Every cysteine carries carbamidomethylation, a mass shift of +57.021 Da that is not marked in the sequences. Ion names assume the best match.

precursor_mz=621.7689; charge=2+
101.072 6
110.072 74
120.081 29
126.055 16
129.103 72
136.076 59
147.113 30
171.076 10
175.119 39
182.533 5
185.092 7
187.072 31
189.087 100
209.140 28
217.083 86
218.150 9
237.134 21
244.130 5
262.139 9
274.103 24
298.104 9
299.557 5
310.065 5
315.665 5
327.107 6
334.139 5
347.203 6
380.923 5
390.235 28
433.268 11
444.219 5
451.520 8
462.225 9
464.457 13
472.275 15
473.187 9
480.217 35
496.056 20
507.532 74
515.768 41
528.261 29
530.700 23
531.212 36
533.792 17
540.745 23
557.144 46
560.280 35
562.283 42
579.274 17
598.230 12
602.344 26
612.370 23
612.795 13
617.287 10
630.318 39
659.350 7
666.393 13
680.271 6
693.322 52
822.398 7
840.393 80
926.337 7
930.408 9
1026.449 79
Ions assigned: 147.113 [y1 +K], 262.139 [y2 +D], 390.235 [y3 +K], 562.283 [y5 +GD], 693.322 [y6 +M], 840.393 [y7 +F], 1026.449 [y9 +GE], 217.083 [b2 +SE], 274.103 [b3 +G], 129.103 [y1-H2O], 244.130 [y2-H2O], 189.087 [a2], 334.139 [internal GEF], 120.081 [imm. F]
Likeliest peptide: SEGEFMGDKDK, high, 99%
Modified residues: none | Formula: C51H79N13O21S | Precursor error: -0.1 ppm | Share of listed intensity explained: 39% | Bonds covered: 8 of 10 | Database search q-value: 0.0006 | Source protein: 60S ribosomal protein L6, putative (Tb10.26.0560, Q389K1) | Position in protein: 114-124 | Measured neutral mass: 1241.523 Da

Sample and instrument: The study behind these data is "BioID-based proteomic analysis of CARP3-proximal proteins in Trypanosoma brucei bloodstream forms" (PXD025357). The biological material was derived from Trypanosoma brucei. BioID streptavidin enrichment; short SDS-PAGE single band, reduction, alkylation, in-gel trypsin digest; nanoLC C18 108 min gradient on Q Exactive, positive mode, top-12 data-dependent HCD. The sample: material: cells; time: bloodstream form. Digestion: trypsin. Mass spectrometer: Q Exactive. Fragments with a clear isotope pattern were recalculated as singly charged ions.